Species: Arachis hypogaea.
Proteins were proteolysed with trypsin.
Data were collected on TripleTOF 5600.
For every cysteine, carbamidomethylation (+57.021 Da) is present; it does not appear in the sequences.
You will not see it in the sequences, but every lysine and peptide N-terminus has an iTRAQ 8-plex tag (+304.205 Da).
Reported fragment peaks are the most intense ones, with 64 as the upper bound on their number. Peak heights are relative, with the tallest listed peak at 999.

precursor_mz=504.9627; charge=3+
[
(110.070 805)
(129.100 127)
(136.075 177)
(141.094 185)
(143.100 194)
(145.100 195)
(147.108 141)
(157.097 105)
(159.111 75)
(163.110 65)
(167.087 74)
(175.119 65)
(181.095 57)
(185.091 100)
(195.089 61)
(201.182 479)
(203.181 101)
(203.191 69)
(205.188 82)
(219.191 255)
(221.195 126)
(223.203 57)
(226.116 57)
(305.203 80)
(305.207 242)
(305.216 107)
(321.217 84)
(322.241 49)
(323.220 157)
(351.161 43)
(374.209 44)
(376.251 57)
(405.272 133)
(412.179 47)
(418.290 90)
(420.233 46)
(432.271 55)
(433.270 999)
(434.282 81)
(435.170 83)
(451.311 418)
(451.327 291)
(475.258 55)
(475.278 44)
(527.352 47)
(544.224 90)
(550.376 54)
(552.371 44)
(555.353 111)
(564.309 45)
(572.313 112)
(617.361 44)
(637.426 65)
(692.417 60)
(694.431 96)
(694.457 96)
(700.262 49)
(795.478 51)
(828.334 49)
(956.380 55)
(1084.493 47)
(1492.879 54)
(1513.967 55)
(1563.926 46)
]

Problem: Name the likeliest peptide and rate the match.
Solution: QPSTTGSVK (confidence 0.99)

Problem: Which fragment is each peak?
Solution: {"tag ion": 305.207, "a1": 405.272, "b1": 433.270, "y1-NH3": 434.282, "y1": 451.311, "y2": 550.376, "b3": 617.361, "y3": 637.426, "y4": 694.431, "y5": 795.478}

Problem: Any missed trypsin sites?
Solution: No missed cleavages.

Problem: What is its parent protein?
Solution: Aconitase/3-isopropylmalate dehydratase large subunit alpha/beta/alpha domain-containing protein (Ahy_A08g041269, A0A445C252), residues 59 to 67.